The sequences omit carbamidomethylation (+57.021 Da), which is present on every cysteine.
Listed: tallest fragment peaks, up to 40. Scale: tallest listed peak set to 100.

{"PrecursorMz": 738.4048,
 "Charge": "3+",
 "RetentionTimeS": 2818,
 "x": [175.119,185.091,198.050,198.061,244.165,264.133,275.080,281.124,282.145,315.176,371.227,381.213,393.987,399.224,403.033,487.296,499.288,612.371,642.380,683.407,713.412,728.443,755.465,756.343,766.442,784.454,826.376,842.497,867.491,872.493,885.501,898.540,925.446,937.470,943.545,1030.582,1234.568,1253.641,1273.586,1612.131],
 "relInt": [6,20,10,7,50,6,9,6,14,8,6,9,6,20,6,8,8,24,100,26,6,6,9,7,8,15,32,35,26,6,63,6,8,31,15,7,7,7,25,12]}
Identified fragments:
185.091 → b4-NH3 2+
244.165 → y2
399.224 → int(TSLP)
499.288 → b5
612.371 → b6
642.380 → y6
683.407 → b7
755.465 → y7
766.442 → b8-H2O
784.454 → b8
842.497 → y8
867.491 → b9-H2O
885.501 → b9
943.545 → y9
1030.582 → y10
1253.641 → b13-NH3
Potential peptides:
1. KAGELLATTPSNSTSLPTTVPK | secure, 99%
Calculated monoisotopic mass: 2212.1951 Da
Precursor mass error: -1.1 ppm
Matched intensity: 63%
Protein match: Ubx6(Yeast)-related (G4VBJ2)
Position in protein: 195-216
Protein's organism: Schistosoma mansoni
Observed mass: 2212.193 Da
Residues whose order the peaks leave open: K1-L5, P10-N12, P17-V20, P21-K22

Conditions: Biological source: Schistosoma mansoni. Sample details: material: esophageal fragment of adult worm; time: adult, 45 days after mouse infection. Protease used: trypsin. Spectra were acquired on Q Exactive HF.